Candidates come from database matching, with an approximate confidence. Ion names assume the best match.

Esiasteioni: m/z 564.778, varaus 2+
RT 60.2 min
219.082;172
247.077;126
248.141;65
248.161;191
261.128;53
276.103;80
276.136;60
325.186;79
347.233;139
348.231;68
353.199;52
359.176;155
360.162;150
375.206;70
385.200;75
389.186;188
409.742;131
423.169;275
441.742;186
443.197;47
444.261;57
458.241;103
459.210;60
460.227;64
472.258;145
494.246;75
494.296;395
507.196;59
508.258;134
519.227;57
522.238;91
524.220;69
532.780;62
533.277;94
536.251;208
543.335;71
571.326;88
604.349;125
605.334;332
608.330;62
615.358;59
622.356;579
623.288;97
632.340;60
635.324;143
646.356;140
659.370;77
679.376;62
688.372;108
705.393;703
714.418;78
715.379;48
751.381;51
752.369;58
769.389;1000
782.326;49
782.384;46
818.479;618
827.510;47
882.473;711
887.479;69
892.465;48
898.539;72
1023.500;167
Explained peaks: 248.161: y2 +TK, 347.233: y3 +V, 494.296: y4 +F, 622.356: y5 +Q, 769.389: y6 +M(ox), 385.200: y6^2, 882.473: y7 +L, 441.742: y7^2, 247.077: b2 +DM, 360.162: b3 +L, 507.196: b4 +M(ox), 782.326: b6 +QF, 604.349: y5-H2O, 605.334: y5-NH3, 705.393: y6-CH4SO, 751.381: y6-H2O, 752.369: y6-NH3, 353.199: y6-CH4SO^2, 818.479: y7-CH4SO, 409.742: y7-CH4SO^2, 443.197: b4-CH4SO, 219.082: a2, 532.780: precursor-CH4SO^2, 248.141: internal QF-CO, 261.128: internal LM(ox), 276.103: internal M(ox)Q, 276.136: internal QF, 375.206: internal QFV, 389.186: internal LM(ox)Q, 423.169: internal M(ox)QF, 522.238: internal M(ox)QFV, 536.251: internal LM(ox)QF
Candidate peptides: {"DMLM(ox)QFVTK": 0.99}
Modifications: oxidation on M4
Chemical formula: C49H81N11O15S2
Protein's organism: Homo sapiens
Neutral mass: 1127.541 Da

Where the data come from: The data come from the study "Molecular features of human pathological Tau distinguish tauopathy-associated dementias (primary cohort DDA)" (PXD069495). Material from Homo sapiens was analysed. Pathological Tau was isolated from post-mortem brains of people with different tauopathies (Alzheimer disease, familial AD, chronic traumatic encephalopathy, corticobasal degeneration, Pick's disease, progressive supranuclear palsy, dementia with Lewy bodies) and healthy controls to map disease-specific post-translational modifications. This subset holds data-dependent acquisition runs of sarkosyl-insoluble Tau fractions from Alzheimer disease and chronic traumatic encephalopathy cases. Conditions of this sample: material: cerebral cortex; clinical group: Alzheimer disease; extract: sarkosyl-insoluble fraction. enzyme=trypsin. Spectra from timsTOF Pro.